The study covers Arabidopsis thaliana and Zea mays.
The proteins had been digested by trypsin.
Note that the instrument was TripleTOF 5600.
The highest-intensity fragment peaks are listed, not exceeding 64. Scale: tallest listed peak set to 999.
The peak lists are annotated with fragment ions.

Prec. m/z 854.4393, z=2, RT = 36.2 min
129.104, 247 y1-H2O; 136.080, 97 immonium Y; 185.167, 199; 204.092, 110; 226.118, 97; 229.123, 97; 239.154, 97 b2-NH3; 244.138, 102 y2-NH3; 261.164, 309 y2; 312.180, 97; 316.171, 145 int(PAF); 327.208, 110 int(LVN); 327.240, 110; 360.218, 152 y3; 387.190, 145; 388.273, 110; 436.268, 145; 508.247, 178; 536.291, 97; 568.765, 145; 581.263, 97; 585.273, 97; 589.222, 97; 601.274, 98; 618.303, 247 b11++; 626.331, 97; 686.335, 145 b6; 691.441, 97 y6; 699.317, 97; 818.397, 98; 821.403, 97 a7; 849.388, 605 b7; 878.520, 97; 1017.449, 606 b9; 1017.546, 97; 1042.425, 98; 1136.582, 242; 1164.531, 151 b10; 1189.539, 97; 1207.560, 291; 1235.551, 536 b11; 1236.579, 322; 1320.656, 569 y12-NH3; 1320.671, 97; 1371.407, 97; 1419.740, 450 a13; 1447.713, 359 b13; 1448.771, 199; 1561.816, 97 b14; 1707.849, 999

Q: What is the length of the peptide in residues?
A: 15 residues in total.

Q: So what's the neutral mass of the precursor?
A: 1706.864 Da = 2 × (m/z − 1.00728).

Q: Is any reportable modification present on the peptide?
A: No reportable modification.

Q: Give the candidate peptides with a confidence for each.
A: VRDEEGYPAFALVNK, secure, 99%

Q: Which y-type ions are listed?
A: y2, y3 and y6.

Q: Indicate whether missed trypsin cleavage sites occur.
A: Number missed: 1, directly after R2.